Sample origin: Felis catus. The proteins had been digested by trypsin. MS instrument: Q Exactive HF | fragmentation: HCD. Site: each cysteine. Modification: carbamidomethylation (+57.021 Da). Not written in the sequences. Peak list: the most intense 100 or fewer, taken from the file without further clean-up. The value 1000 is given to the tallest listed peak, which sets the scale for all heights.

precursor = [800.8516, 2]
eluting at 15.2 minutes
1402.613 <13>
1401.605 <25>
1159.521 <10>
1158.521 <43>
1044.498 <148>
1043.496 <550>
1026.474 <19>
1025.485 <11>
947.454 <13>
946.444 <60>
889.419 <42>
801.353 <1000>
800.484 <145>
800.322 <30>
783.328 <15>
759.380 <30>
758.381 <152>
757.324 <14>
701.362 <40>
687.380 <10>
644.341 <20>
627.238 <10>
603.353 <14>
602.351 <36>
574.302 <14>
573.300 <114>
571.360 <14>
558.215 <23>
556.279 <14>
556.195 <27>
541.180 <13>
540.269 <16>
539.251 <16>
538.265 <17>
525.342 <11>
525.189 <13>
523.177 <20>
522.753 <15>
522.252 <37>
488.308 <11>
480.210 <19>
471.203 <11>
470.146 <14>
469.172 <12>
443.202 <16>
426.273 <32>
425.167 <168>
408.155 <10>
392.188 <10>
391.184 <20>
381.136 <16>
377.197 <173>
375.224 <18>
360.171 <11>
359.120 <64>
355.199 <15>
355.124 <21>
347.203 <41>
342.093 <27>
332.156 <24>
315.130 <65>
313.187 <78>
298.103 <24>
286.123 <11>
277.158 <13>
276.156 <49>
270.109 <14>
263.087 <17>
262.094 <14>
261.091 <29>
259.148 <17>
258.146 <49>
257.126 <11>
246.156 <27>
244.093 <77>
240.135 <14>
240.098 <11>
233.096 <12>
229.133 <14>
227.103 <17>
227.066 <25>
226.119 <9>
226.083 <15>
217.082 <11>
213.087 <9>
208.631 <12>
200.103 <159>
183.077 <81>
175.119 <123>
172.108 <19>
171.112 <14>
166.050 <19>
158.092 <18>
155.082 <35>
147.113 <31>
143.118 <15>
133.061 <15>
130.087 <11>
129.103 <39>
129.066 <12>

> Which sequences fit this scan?
* AQDQDPGMGGAPETAR 0.99

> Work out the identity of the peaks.
129.066 internal-GA, 155.082 internal-PG, 158.092 y1-NH3, 172.108 a2, 175.119 y1, 183.077 b2-NH3, 200.103 b2, 213.087 internal-DP, 226.119 internal-GAP, 227.103 internal-PE, 229.133 y2-NH3, 244.093 internal-QD, 246.156 y2, 270.109 internal-DPG, 286.123 internal-PGM, 298.103 b3-NH3, 315.130 b3, 347.203 y3, 359.120 internal-DQD, 471.203 internal-PGMGGA, 522.252 y11(2+), 522.753 y11(2+) M+1, 556.279 y5-NH3, 558.215 b5, 573.300 y5, 574.302 y5 M+1, 644.341 y6, 701.362 y7, 758.381 y8, 759.380 y8 M+1, 889.419 y9, 946.444 y10, 947.454 y10 M+1, 1025.485 y11-H2O, 1026.474 y11-NH3, 1043.496 y11, 1044.498 y11 M+1, 1158.521 y12, 1159.521 y12 M+1, 1401.605 y14, 1402.613 y14 M+1

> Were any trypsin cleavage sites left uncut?
Count: 0.